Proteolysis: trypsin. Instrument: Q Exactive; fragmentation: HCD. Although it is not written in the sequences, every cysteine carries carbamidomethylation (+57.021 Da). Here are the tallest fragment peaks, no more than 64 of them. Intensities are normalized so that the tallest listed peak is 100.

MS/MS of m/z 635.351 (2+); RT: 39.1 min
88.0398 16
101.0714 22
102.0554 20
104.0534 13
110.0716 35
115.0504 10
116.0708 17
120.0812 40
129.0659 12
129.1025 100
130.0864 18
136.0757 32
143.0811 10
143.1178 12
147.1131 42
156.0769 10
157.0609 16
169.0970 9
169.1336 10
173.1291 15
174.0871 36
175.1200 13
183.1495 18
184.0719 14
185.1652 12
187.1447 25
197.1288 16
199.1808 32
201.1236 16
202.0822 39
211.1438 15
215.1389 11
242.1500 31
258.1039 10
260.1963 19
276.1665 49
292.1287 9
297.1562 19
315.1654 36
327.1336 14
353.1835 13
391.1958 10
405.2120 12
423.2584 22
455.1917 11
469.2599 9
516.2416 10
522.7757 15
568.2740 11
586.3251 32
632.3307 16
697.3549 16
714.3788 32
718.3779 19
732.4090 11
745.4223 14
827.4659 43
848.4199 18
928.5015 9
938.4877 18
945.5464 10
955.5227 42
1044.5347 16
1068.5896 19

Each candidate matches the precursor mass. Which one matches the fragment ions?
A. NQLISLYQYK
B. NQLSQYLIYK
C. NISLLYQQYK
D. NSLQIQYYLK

D - NSLQIQYYLK. Ion matches (b and y): 2 for A, 3 for B, 3 for C and 9 for D.

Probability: 90%
Assignments: 147.1131 is y1 | 260.1963 is y2 | 423.2584 is y3 | 586.3251 is y4 | 714.3788 is y5 | 827.4659 is y6 | 955.5227 is y7 | 202.0822 is b2 | 315.1654 is b3 | 129.1025 is y1-H2O | 130.0864 is y1-NH3 | 697.3549 is y5-NH3 | 938.4877 is y7-NH3 | 184.0719 is b2-H2O | 297.1562 is b3-H2O | 174.0871 is a2 | 405.2120 is int(IQY) | 455.1917 is int(QYY) | 568.2740 is int(IQYY) | 101.0714 is imm Q | 136.0757 is imm Y